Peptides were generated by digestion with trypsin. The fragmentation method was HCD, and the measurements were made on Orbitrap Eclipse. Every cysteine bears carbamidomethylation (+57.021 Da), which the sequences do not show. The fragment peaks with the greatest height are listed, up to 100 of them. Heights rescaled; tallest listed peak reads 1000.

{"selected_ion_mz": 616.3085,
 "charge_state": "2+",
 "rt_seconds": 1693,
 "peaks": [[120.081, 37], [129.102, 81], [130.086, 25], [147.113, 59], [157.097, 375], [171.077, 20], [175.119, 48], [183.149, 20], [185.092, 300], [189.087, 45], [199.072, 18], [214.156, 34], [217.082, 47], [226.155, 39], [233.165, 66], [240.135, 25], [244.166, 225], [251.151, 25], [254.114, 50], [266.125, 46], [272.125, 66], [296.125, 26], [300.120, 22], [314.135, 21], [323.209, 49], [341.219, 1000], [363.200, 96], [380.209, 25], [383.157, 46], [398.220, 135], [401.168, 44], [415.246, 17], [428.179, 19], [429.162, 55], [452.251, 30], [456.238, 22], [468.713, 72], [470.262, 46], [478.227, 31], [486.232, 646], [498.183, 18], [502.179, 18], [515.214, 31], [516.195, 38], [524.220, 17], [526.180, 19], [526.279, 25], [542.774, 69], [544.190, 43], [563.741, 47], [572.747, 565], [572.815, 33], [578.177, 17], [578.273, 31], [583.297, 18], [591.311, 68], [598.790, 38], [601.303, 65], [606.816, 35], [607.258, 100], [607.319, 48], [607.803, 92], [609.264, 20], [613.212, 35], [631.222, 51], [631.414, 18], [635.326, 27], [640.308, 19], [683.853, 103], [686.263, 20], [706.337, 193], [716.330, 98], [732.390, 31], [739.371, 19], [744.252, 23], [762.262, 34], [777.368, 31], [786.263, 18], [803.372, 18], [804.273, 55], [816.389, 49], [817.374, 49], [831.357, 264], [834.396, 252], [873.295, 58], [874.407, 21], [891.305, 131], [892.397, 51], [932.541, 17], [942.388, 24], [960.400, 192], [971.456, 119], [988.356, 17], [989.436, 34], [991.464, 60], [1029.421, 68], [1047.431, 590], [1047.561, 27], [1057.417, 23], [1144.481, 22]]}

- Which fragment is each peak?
  y1+: 175.12
y3+: 363.20
y4+: 478.23
y5+: 591.31
y6+: 706.34
y7+: 834.40
y8+: 971.46
y8++: 486.23
y9++: 542.77
b3+: 398.22
b4+: 526.28
y7-H2O+: 816.39
y7-NH3+: 817.37
b3-H2O+: 380.21
a2+: 233.17
Imm-F: 120.08

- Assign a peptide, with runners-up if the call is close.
  FLHQDIDSTR
Chance of being right: 99%
Probable co-eluting peptide: SPSEDDMEPPK [z=2] - y1+ 147.11, b2+ 185.09, y2+ 244.17, b3+ 272.13, y3+ 341.22, b4+ 401.17, y4+ 470.26, b5+ 516.20, y5+ 601.30, b6+ 631.22, y6+ 716.33, b7+ 762.26, y7+ 831.36, b8+ 891.31, y8+ 960.40, b9+ 988.36, y9+ 1047.43, y10+ 1144.48